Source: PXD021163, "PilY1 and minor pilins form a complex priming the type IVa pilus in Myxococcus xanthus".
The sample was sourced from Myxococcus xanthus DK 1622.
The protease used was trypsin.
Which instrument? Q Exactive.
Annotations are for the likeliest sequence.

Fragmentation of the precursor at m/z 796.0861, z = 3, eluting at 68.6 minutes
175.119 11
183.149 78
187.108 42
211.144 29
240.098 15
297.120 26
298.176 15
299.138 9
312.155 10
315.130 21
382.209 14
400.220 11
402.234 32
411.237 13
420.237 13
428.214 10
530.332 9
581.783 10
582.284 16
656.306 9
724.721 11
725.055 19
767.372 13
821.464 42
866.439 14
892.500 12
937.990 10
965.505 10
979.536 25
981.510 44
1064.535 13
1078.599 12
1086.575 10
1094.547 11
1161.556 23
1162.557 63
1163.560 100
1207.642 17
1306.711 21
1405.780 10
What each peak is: 187.108 (a2) | 298.176 (internal PIS) | 312.155 (b3) | 402.234 (y4) | 411.237 (y8(2+)) | 420.237 (internal PGHK) | 530.332 (y5) | 724.721 (y21(3+)) | 725.055 (y21(3+) 13C) | 821.464 (y8) | 892.500 (y9) | 937.990 (y18(2+)) | 979.536 (y10) | 981.510 (y19(2+)) | 1078.599 (y11) | 1086.575 (y21(2+)) | 1207.642 (y12) | 1306.711 (y13) | 1405.780 (y14)
Ranking:
#1 DVPISGPEWVVEVSAPGHKPASK (high, 99%)
Theoretical neutral mass: 2385.2329 Da; Precursor mass error: +1.5 ppm; Explained intensity: 42%; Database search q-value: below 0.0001; From protein: Serine/threonine protein kinase (MXAN_5696, Q1D0I9); Residues: 721-743; Species: Myxococcus xanthus; Precursor neutral mass: 2385.236 Da; Order not shown by the fragments: D1-V2, G6-W9, P16-H18, P20-K23